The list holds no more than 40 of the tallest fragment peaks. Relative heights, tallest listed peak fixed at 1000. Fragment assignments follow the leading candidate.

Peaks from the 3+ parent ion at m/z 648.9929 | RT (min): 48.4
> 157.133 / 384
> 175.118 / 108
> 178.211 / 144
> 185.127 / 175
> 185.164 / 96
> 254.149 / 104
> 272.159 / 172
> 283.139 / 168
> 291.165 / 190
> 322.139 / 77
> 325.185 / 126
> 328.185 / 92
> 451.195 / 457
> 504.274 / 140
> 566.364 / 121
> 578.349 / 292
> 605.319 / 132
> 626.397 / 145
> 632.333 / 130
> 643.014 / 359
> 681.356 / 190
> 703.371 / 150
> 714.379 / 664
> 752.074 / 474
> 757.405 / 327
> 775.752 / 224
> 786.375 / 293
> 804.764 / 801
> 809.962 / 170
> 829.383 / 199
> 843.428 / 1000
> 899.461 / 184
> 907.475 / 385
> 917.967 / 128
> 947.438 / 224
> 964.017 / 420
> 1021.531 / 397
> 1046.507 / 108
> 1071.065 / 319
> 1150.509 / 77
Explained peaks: 175.118: y1; 504.274: y4; 632.333: y5; 703.371: y6; 786.375: b7; 899.461: b8; 947.438: y8; 1046.507: y9
Proposed peptide: SLHDSFVIVDEAQSLER 90%
Mods: none
Theoretical neutral mass: 1943.9589 Da
Backbone bonds with an ion: 7 of 16
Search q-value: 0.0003
Protein match: Protein PhoH2 (phoH2, A0R2V5)
Location: 342-358

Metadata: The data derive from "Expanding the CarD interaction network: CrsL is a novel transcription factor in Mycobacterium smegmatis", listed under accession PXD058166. The sample was taken from Mycolicibacterium smegmatis. FLAG pull-downs were used to find interaction partners of the essential transcription factor CarD and of ApeB in Mycobacterium smegmatis. Eluates from CarD-FLAG, ApeB-FLAG and untagged wild-type strains were analysed at exponential and stationary growth phase, one run each. The sample: material: cells; genotype: ApeB-FLAG; treatment: anhydrotetracycline induction; dose: 10 ng/mL anhydrotetracycline; time: stationary phase (24 h); medium: Middlebrook 7H9 with 0.2% glycerol and 0.05% Tween 80; extract: anti-FLAG immunoprecipitation eluate. The proteins underwent trypsin digestion. Fragmentation by HCD; spectra measured on Orbitrap Fusion Lumos.